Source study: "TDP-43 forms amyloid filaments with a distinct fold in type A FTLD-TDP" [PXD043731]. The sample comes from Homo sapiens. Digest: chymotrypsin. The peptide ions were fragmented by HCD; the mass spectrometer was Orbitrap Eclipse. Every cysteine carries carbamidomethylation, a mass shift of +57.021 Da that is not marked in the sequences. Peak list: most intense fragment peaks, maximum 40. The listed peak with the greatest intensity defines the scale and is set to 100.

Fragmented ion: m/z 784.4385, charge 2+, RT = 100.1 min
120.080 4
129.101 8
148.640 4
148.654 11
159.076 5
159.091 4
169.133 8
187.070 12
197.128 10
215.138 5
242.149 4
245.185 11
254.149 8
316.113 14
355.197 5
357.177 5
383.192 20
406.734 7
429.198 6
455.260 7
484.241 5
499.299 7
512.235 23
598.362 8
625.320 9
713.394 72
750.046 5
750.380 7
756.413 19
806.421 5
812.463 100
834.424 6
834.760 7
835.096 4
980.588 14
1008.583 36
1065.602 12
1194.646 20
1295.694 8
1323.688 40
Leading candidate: RTGAIVDVPVGEELL 0.99
Modifications: none
Formula: C69H118N18O23
Calculated mass: 1566.8617 Da
Error: +0.5 ppm
Bond coverage: 9 of 14
Taxon: Homo sapiens
Observed mass: 1566.862 Da
Termini: one end was not made by the enzyme
What each peak is:
120.080 4 unknown
129.101 8 unknown
148.640 4 unknown
148.654 11 unknown
159.076 5 int TG
159.091 4 unknown
169.133 8 int VP-CO
187.070 12 int GE
197.128 10 int VP
215.138 5 unknown
242.149 4 int GAI
245.185 11 y2
254.149 8 int PVG
316.113 14 int GEE
355.197 5 unknown
357.177 5 unknown
383.192 20 int PVGE
406.734 7 b8 2+
429.198 6 int GEEL
455.260 7 b9 2+
484.241 5 unknown
499.299 7 b5
512.235 23 int PVGEE
598.362 8 b6
625.320 9 int PVGEEL
713.394 72 b7
750.046 5 unknown
750.380 7 unknown
756.413 19 y7
806.421 5 unknown
812.463 100 b8
834.424 6 unknown
834.760 7 unknown
835.096 4 unknown
980.588 14 a10
1008.583 36 b10
1065.602 12 b11
1194.646 20 b12
1295.694 8 a13
1323.688 40 b13